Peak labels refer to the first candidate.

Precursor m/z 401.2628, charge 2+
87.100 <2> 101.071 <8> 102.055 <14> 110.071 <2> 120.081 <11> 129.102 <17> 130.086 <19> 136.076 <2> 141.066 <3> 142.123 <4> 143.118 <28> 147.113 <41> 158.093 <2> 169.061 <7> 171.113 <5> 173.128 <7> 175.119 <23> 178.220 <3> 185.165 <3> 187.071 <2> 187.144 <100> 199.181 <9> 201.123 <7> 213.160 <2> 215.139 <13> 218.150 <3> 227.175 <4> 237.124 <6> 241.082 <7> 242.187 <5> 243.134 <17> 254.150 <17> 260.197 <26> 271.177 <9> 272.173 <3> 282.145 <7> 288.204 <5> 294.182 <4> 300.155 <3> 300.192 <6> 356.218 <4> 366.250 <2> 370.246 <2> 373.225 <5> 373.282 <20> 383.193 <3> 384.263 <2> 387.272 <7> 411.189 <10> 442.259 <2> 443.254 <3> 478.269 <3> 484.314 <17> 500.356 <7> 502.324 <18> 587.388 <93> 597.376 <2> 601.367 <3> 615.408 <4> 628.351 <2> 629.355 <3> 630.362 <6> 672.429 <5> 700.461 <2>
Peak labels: [(158.093, "y1-NH3"), (175.119, "y1"), (187.144, "a2"), (215.139, "b2"), (271.177, "y2-NH3"), (288.204, "y2"), (300.192, "SLV internal"), (370.246, "y3-NH3"), (387.272, "y3"), (500.356, "y4"), (587.388, "y5")]
Peptide: TISLVIR, near certain, 99%
PTMs: none
Molecular formula: C36H68N10O10
Monoisotopic mass: 800.5120 Da
Error: -1.2 ppm
Intensity explained: 39%
Bonds covered: 5 of 6
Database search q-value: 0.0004
Protein: Plectin (PLEC, Q15149)
Species: Homo sapiens
Measured neutral mass: 800.511 Da
Residues the ladder does not order: T1-I2

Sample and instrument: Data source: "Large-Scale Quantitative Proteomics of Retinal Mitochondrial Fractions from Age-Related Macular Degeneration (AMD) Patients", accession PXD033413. The material is from Homo sapiens. Digestion: trypsin. MS instrument: Orbitrap Fusion Lumos.